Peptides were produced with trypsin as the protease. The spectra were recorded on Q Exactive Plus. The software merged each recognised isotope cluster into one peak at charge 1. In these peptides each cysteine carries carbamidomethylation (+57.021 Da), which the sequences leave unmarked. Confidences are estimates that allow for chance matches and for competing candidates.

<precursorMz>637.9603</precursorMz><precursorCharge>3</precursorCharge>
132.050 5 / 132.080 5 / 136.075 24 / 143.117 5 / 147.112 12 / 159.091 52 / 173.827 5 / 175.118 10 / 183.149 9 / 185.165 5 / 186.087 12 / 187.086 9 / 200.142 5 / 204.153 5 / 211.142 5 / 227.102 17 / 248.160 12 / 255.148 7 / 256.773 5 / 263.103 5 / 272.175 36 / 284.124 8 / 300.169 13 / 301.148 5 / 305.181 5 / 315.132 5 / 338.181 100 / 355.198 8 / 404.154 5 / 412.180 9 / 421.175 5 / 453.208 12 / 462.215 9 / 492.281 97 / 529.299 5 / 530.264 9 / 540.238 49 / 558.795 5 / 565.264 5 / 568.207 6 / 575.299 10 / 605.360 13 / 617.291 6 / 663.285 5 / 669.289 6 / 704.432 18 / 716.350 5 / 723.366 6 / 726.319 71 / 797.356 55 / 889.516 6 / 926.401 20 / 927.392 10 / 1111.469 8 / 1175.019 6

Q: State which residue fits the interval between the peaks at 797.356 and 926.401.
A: A gap of 129.045 fits glutamate (E), residue mass 129.043.

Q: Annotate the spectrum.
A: 136.075 (imm(Y)), 159.091 (imm(W)), 175.118 (y1), 186.087 (internal GQ), 227.102 (internal PE), 272.175 (a2), 284.124 (internal PEG), 300.169 (b2), 338.181 (y2), 412.180 (internal PEGQ), 453.208 (y3), 540.238 (y4), 575.299 (b5), 669.289 (y11 2+), 726.319 (y5), 797.356 (y6), 926.401 (y7), 1111.469 (y9)

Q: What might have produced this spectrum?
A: WIAGFPEGQEAWSDYR
Confidence in the match: very strong, 99%